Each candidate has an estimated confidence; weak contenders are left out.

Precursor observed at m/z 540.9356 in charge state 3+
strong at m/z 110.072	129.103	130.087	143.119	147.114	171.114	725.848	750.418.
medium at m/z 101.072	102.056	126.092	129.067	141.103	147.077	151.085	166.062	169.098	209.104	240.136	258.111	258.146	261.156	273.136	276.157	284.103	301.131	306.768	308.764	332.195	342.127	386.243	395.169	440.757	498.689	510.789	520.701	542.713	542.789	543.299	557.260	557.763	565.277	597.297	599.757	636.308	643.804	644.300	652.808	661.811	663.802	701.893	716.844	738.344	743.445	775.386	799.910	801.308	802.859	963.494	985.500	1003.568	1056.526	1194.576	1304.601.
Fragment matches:
| m/z | ion |
|---|---|
| 147.114 | y(1) |
| 276.157 | y(2) |
| 1056.526 | y(9) |
| 597.297 | y(10)++ |
| 725.848 | y(12)++ |
| 775.386 | y(13)++ |
| 171.114 | b(2) |
| 565.277 | b(5) |
| 129.103 | y(1)-H2O |
| 130.087 | y(1)-NH3 |
| 258.146 | y(2)-H2O |
| 652.808 | y(11)-NH3++ |
| 716.844 | y(12)-H2O++ |
| 557.260 | b(10)-H2O++ |
| 143.119 | a(2) |
| 209.104 | int HA |
| 258.111 | int EQ |
| 395.169 | int EQH |
| 101.072 | Imm-Q |
| 102.056 | Imm-E |
| 110.072 | Imm-H |
| 557.763 | b(10)-H2O++ iso1 |
Leading candidate: AVEQHATDKETIEK and a sodium ion in place of a proton (+21.982 Da), position not fixed by the fragments (90%)
From protein: Slk19p (KER1, Q5ADT0)
Position in protein: 413-426
Organism: Candida albicans

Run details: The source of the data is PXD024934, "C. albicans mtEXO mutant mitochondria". The biological material was derived from Candida albicans. Proteolysis: trypsin. Mass spectrometer: LTQ Orbitrap Elite. Fragmentation method: HCD.